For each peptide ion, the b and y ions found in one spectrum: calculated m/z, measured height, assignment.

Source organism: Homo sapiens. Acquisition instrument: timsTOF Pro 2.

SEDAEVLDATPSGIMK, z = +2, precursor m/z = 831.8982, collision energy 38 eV
[
- [332.1088]=100 <b3>
- [403.1460]=47 <b4>
- [448.2588]=27 <y4>
- [532.1885]=32 <b5>
- [631.2570]=59 <b6>
- [632.3436]=18 <y6>
- [733.3913]=77 <y7>
- [744.3410]=42 <b7>
- [804.4284]=40 <y8>
- [919.4553]=51 <y9>
- [1031.4528]=32 <b10>
- [1032.5394]=20 <y10>
- [1131.6078]=52 <y11>
- [1260.6504]=21 <y12>
- [1331.6875]=59 <y13>
]

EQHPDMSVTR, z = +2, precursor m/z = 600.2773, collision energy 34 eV
[
- [375.2350]=27 <y3>
- [395.1674]=39 <b3>
- [593.3076]=34 <y5>
- [607.2471]=14 <b5>
- [708.3345]=18 <y6>
- [738.2875]=11 <b6>
- [805.3873]=100 <y7>
- [825.3196]=10 <b7>
- [942.4462]=14 <y8>
]

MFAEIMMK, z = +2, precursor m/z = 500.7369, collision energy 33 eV
[
- [278.1533]=74 <y2>
- [279.1162]=100 <b2>
- [350.1533]=35 <b3>
- [409.1938]=39 <y3>
- [479.1959]=50 <b4>
- [522.2778]=59 <y4>
- [592.2800]=44 <b5>
- [651.3204]=36 <y5>
- [722.3575]=59 <y6>
- [869.4260]=58 <y7>
]

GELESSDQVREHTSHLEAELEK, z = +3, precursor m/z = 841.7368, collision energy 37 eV
[
- [389.2395]=65 <y3>
- [578.7958]=100 <y10++>
- [589.3192]=46 <y5>
- [718.3618]=55 <y6>
- [839.4314]=78 <y14++>
- [903.4607]=79 <y15++>
- [1004.4902]=71 <y17++>
- [1048.0061]=61 <y18++>
- [1067.9855]=63 <b19++>
- [1112.5275]=66 <y19++>
- [1124.5275]=53 <b20++>
- [1156.5845]=51 <y10>
- [1169.0695]=56 <y20++>
- [1189.0487]=81 <b21++>
]

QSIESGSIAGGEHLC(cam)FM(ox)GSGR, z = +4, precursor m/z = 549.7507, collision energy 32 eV
[
- [523.2293]=100 <y5>
- [540.7393]=82 <y9++>
- [545.2566]=83 <b5>
- [689.3101]=80 <b7>
- [1116.5167]=51 <b12>
]

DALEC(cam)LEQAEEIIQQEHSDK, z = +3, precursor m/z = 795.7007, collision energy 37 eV
[
- [300.1554]=41 <b3>
- [349.1718]=31 <y3>
- [429.1980]=100 <b4>
- [486.2307]=18 <y4>
- [492.7409]=51 <y8++>
- [589.2286]=70 <b5>
- [613.8042]=44 <y10++>
- [615.2733]=34 <y5>
- [678.3255]=73 <y11++>
- [702.3127]=9 <b6>
- [743.3318]=22 <y6>
- [777.8734]=36 <y13++>
- [831.3553]=44 <b7>
- [842.3947]=49 <y14++>
- [871.3904]=29 <y7>
- [898.9367]=30 <y15++>
- [978.9520]=59 <y16++>
- [984.4745]=76 <y8>
- [1030.4509]=14 <b9>
- [1043.4733]=46 <y17++>
- [1062.4811]=50 <b18++>
- [1097.5586]=9 <y9>
- [1100.0154]=34 <y18++>
- [1226.6012]=6 <y10>
- [1355.6438]=25 <y11>
]

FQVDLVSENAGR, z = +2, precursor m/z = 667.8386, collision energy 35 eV
[
- [276.1343]=100 <b2>
- [375.2027]=22 <b3>
- [417.2205]=21 <y4>
- [490.2296]=51 <b4>
- [546.2631]=60 <y5>
- [603.3137]=45 <b5>
- [633.2951]=84 <y6>
- [702.3821]=17 <b6>
- [732.3635]=69 <y7>
- [789.4141]=69 <b7>
- [845.4476]=94 <y8>
- [960.4745]=47 <y9>
- [1059.5430]=55 <y10>
- [1160.5582]=6 <b11>
- [1187.6014]=25 <y11>
]

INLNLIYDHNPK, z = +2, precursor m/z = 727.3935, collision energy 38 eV
[
- [228.1343]=94 <b2>
- [341.2183]=28 <b3>
- [358.2085]=99 <y3>
- [455.2613]=100 <b4>
- [495.2674]=82 <y4>
- [568.3453]=34 <b5>
- [773.3577]=49 <y6>
- [886.4418]=91 <y7>
- [999.5258]=59 <y8>
- [1113.5687]=20 <y9>
- [1210.6215]=30 <b10>
- [1226.6528]=22 <y10>
- [1340.6957]=72 <y11>
]

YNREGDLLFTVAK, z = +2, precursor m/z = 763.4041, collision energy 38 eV
[
- [317.2183]=51 <y3>
- [418.2660]=52 <y4>
- [563.2573]=54 <b4>
- [735.3057]=54 <b6>
- [791.5026]=37 <y7>
- [848.3897]=51 <b7>
- [961.4738]=61 <b8>
- [1108.5422]=100 <b9>
- [1209.5898]=51 <b10>
]

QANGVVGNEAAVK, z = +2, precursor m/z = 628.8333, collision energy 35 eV
[
- [314.1459]=25 <b3>
- [371.1674]=51 <b4>
- [388.2554]=66 <y4>
- [470.2358]=55 <b5>
- [517.2980]=71 <y5>
- [631.3409]=32 <y6>
- [688.3624]=96 <y7>
- [787.4308]=100 <y8>
- [869.4112]=64 <b9>
- [886.4993]=51 <y9>
- [943.5208]=43 <y10>
- [1057.5636]=70 <y11>
- [1128.6007]=21 <y12>
]

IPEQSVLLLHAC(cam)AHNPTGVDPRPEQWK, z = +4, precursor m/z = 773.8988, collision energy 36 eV
[
- [333.1921]=31 <y2>
- [340.1867]=25 <b3>
- [461.2507]=14 <y3>
- [468.2453]=21 <b4>
- [470.7536]=100 <y7++>
- [555.2773]=7 <b5>
- [590.2933]=25 <y4>
- [601.3506]=4 <b11++>
- [654.3457]=7 <b6>
- [656.8359]=18 <y11++>
- [687.3461]=14 <y5>
- [705.3622]=27 <y12++>
- [716.8845]=24 <b13++>
- [762.3837]=12 <y13++>
- [767.4298]=17 <b7>
- [785.4139]=21 <b14++>
- [830.9131]=16 <y14++>
- [842.4354]=20 <b15++>
- [866.4317]=7 <y15++>
- [940.4999]=15 <y7>
- [941.4857]=19 <b17++>
- [946.4470]=17 <y16++>
- [1019.5306]=14 <b19++>
- [1050.4950]=18 <y18++>
- [1055.5269]=28 <y8>
- [1077.0441]=27 <b20++>
- [1107.0371]=33 <y19++>
- [1130.6569]=8 <b10>
- [1313.1714]=16 <y23++>
- [1377.2007]=10 <y24++>
- [1409.7172]=15 <y12>
- [1660.8190]=12 <y14>
]

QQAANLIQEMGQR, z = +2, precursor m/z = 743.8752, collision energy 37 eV
[
- [257.1244]=100 <b2>
- [328.1616]=87 <b3>
- [360.1990]=70 <y3>
- [491.2395]=52 <y4>
- [620.2820]=22 <y5>
- [626.3256]=65 <b6>
- [748.3406]=74 <y6>
- [861.4247]=78 <y7>
- [974.5088]=84 <y8>
- [1088.5518]=26 <y9>
- [1159.5889]=38 <y10>
- [1230.6260]=65 <y11>
]

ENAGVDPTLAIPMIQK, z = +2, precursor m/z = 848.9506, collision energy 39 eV
[
- [244.0928]=41 <b2>
- [275.1714]=57 <y2>
- [315.1299]=50 <b3>
- [372.1514]=18 <b4>
- [471.2198]=26 <b5>
- [586.2467]=66 <b6>
- [616.3487]=100 <y5>
- [729.4327]=38 <y6>
- [800.4698]=94 <y7>
- [897.4312]=34 <b9>
- [913.5540]=40 <y8>
- [968.4683]=15 <b10>
- [1014.6016]=23 <y9>
- [1081.5524]=7 <b11>
- [1111.6544]=52 <y10>
- [1226.6813]=19 <y11>
- [1325.7498]=21 <y12>
- [1382.7712]=38 <y13>
- [1422.7297]=25 <b14>
]

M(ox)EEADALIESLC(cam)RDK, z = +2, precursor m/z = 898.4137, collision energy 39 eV
[
- [477.1650]=23 <b4>
- [578.2715]=63 <y4>
- [691.3556]=93 <y5>
- [778.3876]=39 <y6>
- [889.3972]=100 <b8>
- [1018.4398]=64 <b9>
- [1020.5143]=34 <y8>
- [1105.4718]=30 <b10>
- [1204.6354]=6 <y10>
]